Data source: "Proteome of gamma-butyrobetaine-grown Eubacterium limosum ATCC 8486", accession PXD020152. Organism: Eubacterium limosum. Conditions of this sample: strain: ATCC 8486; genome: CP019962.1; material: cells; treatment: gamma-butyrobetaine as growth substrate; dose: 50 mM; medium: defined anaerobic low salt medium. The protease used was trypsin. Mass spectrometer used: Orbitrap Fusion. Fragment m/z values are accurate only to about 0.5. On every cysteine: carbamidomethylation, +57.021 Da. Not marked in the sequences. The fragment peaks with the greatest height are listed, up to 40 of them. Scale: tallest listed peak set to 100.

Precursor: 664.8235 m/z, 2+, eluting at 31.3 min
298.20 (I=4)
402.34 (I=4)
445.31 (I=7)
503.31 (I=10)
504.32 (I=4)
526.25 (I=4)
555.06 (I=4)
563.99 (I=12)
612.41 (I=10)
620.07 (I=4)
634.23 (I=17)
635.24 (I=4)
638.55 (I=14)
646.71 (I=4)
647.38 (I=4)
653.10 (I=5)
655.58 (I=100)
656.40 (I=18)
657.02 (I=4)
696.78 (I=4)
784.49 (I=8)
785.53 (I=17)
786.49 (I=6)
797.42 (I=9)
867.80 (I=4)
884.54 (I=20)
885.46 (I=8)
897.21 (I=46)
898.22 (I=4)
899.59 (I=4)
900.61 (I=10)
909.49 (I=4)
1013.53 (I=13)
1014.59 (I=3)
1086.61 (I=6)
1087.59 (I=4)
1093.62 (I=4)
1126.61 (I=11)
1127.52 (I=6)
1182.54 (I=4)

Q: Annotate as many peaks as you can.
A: precursor-H2O^2 = 655.58, y7 = 884.54, y5 = 634.23, y8 = 1013.53, y9^2 = 563.99, y9 = 1126.61, y4 = 503.31, y6 = 797.42, y7 13C = 885.46, b4 = 445.31, y9 13C = 1127.52, y5 13C = 635.24, b3-H2O = 298.20, b10 = 1182.54, y8 13C = 1014.59

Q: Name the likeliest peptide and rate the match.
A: TTLESYMDQLK - almost certain, 99%

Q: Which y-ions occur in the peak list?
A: y4, y5, y6, y7, y8 and y9.

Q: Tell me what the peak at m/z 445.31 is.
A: The ion observed at m/z 445.31 is b4. It represents the first 4 residues (TTLE), charge 1+.

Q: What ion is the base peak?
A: Peak m/z 655.58 -> precursor-H2O^2: the whole peptide after loss of water.